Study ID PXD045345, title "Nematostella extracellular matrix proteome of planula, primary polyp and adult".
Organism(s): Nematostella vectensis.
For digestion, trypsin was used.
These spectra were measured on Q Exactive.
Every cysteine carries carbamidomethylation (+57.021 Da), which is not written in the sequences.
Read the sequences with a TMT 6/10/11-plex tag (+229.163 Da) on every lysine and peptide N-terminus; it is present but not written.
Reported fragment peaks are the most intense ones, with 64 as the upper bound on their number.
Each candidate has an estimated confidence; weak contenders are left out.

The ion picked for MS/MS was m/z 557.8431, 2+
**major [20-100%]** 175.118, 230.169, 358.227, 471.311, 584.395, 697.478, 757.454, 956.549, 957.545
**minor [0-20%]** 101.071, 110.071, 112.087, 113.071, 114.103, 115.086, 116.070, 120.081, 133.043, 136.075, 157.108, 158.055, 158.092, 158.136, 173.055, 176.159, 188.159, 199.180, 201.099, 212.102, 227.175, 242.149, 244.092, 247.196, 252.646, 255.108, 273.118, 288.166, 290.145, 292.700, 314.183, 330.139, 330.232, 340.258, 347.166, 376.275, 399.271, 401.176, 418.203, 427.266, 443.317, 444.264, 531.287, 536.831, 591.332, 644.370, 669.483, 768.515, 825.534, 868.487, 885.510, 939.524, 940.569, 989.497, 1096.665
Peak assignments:
101.071	Q immonium
112.087	R-NH3 immonium
157.108	y1-H2O+
158.092	y1-NH3+
173.055	internal GD
175.118	y1+
199.180	internal II-CO
227.175	internal II
230.169	tag ion
242.149	internal IAG
244.092	internal AGD
273.118	y2-NH3+
290.145	y2+
330.139	y3-NH3+
330.232	a1+
340.258	internal III
347.166	y3+
358.227	b1+
401.176	y4-NH3+
418.203	y4+
443.317	a2+
471.311	b2+
531.287	y5+
584.395	b3+
644.370	y6+
669.483	a4+
697.478	b4+
757.454	y7+
768.515	b5+
825.534	b6+
940.569	b7+
Shortlist:
- QIIIAGDR, high
Mods: only the fixed ones
From protein: Spermatogenesis-associated protein 20-like TRX domain-containing protein (NEMVEDRAFT_v1g171824, A7SLB5)
Protein's organism: Nematostella vectensis
Precursor neutral mass: 1113.672 Da